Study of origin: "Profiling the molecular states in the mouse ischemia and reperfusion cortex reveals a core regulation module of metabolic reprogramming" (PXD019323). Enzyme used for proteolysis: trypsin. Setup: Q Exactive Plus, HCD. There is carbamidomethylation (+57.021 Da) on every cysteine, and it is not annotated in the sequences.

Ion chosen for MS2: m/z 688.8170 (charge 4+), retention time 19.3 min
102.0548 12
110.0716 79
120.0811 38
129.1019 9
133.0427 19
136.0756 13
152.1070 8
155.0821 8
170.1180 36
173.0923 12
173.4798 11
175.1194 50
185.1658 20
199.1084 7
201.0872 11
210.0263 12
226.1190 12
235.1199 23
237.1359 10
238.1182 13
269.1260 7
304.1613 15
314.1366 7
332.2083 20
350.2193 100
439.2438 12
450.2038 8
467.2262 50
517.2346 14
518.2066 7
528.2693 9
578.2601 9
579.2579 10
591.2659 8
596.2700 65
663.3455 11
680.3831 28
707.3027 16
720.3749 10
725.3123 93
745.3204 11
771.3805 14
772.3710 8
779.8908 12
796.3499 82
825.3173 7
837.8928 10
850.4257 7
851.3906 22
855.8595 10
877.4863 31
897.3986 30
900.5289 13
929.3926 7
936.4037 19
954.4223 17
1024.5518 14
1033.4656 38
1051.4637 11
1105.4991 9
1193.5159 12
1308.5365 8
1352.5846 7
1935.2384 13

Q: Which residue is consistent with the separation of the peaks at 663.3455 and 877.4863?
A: The observed gap, 214.1408, agrees with the residue mass of lysine (K) with hydroxyisobutyrylation, 214.1317.

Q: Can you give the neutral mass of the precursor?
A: Computed: 2751.239 Da. Method: (m/z − 1.00728) × 4.

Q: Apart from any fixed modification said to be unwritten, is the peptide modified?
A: Yes, hydroxyisobutyrylation on K7.

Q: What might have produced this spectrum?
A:
* LVHPTDK[hydroxyisobutyryl]FCNKDCPGTAEEYER	good, 90%

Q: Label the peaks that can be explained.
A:
175.1194,y1
304.1613,y2
467.2262,y3
596.2700,y4
725.3123,y5
796.3499,y6
897.3986,y7
954.4223,y8
1051.4637,y9
350.2193,b3
663.3455,b6
877.4863,b7
439.2438,b7²⁺
1024.5518,b8
771.3805,b12²⁺
851.3906,b13²⁺
450.2038,y3-NH3
578.2601,y4-H2O
707.3027,y5-H2O
936.4037,y8-H2O
1033.4656,y9-H2O
517.2346,y9-H2O²⁺
929.3926,y15-H2O²⁺
1193.5159,y19-NH3²⁺
332.2083,b3-H2O
185.1658,a2
155.0821,internal PG
173.0923,internal TA
199.1084,internal PT
201.0872,internal AE
235.1199,internal HP
237.1359,internal VH
314.1366,internal PTD
518.2066,internal CNKD
528.2693,internal PTDK[hydroxyisobutyryl]
102.0548,Imm-E
110.0716,Imm-H
120.0811,Imm-F
133.0427,Imm-C(cam)
136.0756,Imm-Y

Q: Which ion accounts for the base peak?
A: The ion at m/z 350.2193 is b3, corresponding to the first 3 residues (LVH), charge 1+.

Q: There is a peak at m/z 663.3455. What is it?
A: That's b6 at m/z 663.3455, in other words the first 6 residues (LVHPTD), charge 1+.

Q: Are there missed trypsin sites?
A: Uncut after K11; total 1.